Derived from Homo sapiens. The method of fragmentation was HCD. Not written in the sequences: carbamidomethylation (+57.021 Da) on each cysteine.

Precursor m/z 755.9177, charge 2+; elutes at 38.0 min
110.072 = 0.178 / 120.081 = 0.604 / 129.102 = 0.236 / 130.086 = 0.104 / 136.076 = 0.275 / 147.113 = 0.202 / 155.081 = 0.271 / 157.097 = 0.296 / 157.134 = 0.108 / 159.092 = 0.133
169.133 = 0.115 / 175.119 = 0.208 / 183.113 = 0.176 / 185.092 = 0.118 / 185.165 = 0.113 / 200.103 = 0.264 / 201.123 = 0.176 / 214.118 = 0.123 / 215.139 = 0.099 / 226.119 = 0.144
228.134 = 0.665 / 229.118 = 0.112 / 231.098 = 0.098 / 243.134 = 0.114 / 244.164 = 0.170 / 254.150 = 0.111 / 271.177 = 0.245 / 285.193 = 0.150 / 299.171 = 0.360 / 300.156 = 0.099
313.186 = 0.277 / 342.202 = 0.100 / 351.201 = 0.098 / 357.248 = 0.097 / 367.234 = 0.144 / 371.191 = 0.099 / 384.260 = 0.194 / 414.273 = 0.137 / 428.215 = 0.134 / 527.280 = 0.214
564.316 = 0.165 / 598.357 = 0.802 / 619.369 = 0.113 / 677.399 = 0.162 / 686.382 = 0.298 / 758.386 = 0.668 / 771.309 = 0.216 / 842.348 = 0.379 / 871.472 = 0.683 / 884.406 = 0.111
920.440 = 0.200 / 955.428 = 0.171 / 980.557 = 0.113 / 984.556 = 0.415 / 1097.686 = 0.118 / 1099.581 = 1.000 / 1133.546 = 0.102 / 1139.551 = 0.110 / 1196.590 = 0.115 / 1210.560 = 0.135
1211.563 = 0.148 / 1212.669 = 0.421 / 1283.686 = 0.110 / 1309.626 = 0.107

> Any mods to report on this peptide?
The answer is no.

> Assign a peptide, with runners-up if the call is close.
VGAALDILCPSGPIK (0.99)

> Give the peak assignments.
mz,ion
147.113,y1
357.248,y3
414.273,y4
598.357,y6
758.386,y7
871.472,y8
984.556,y9
1099.581,y10
1212.669,y11
157.097,b2
228.134,b3
299.171,b4
527.280,b6
130.086,y1-NH3
129.102,a2
271.177,a4
155.081,int. GP
185.092,int. PS
200.103,int. GAA
201.123,int. LD-CO
229.118,int. LD
300.156,int. ALD
313.186,int. GAAL
342.202,int. LDI
371.191,int. AALD

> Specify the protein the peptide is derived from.
Beta-galactosidase (GLB1, P16278), residues 385 to 399.

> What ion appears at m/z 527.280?
m/z 527.280: b6, the first 6 residues (VGAALD), charge 1+.

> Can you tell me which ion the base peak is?
That peak, m/z 1099.581, is y10: the last 10 residues (DILCPSGPIK), charge 1+.

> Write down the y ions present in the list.
y1, y3, y4, y6, y7, y8, y9, y10 and y11.